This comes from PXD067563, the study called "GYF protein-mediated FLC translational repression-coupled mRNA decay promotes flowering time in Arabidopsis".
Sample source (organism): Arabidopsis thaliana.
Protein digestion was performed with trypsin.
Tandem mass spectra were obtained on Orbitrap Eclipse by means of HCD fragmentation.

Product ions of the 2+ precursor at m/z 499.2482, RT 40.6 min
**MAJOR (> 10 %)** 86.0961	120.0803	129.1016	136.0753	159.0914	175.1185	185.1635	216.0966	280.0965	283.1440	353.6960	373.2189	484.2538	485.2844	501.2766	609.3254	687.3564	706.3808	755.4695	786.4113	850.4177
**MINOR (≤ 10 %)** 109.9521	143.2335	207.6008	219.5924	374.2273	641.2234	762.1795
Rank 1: FYWQPTR
P(correct): 0.99
Precursor error: +0.1 ppm | Intensity explained: 69% | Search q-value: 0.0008
Fragment assignments: F immonium (120.0803), Y immonium (136.0753), W immonium (159.0914), y1 (175.1185), a2 (283.1440), y3 (373.2189), y4-17 (484.2538), y4 (501.2766), y5 (687.3564), y6 (850.4177)